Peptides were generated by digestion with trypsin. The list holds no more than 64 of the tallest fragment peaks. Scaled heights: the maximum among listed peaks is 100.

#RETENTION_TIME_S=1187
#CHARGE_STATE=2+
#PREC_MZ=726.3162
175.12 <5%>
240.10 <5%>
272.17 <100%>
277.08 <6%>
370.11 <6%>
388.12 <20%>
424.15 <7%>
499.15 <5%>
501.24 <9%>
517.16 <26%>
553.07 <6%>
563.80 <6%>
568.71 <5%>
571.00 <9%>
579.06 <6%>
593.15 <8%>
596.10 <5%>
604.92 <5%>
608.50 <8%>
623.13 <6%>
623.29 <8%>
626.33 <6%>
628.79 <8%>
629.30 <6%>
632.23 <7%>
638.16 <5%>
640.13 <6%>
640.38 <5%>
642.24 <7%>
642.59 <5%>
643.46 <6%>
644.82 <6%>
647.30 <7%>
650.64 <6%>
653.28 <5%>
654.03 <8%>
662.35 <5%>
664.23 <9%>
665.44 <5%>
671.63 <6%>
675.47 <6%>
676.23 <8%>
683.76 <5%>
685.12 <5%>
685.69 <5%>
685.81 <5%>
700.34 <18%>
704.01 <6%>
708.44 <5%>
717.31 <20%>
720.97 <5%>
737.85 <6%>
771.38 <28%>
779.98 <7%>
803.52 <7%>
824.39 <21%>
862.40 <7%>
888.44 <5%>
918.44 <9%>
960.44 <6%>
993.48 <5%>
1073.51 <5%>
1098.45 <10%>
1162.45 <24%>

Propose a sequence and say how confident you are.
1. QEM(ox)EFAAQGGDPR: secure

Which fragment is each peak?
272.17 y2 | 771.38 y8 | 517.16 b4-NH3 | 1162.45 b11-H2O | 717.31 parent-H2O++ | 388.12 b3-NH3 | 700.34 y7 | 918.44 y9 | 664.23 b5-NH3 | 501.24 y5 | 424.15 internal-M(ox)EF | 277.08 internal-EM(ox) | 629.30 y6 | 653.28 y12-H2O++ | 240.10 b2-H2O | 175.12 y1